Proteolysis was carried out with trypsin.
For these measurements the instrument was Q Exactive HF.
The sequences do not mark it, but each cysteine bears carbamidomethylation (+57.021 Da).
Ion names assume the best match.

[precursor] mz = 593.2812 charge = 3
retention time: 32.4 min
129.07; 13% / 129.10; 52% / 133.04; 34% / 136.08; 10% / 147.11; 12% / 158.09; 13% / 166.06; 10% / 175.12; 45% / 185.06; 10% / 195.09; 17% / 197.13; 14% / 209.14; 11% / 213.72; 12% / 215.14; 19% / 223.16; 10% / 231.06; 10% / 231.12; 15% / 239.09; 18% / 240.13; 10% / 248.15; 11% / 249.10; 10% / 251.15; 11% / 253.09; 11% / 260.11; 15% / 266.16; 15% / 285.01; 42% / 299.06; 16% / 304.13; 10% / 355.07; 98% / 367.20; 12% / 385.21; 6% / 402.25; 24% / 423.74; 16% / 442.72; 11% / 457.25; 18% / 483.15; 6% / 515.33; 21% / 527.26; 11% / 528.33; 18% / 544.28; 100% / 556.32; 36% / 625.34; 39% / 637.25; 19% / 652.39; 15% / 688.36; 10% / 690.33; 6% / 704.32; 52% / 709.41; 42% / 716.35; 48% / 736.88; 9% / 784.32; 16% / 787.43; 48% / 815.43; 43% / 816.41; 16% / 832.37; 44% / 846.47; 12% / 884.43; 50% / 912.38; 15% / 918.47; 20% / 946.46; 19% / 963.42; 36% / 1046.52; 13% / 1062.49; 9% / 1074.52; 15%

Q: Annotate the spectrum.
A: y1 +R at 175.12; y5 at 544.28; y6 +C at 704.32; y7 +Q at 832.37; y8 +M at 963.42; y9 +V at 1062.49; b5 at 457.25; b6 +V at 556.32; b7 +C at 716.35; b9 +VM at 946.46; b10 +Q at 1074.52; y1-NH3 at 158.09; y5-NH3 at 527.26; a7 at 688.36; a9 at 918.47; a10 at 1046.52; immonium C(cam) at 133.04

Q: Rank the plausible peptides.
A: RGVGSVCVMQCPSGQR
Estimated probability: 0.99

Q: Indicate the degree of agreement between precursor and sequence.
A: The calculated m/z comes out at 593.2800, for an error of +2.0 ppm.

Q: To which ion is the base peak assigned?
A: The identity of the m/z 544.28 peak is y5: the last 5 residues (PSGQR), charge 1+.

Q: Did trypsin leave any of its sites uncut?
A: 1 in total, after R1.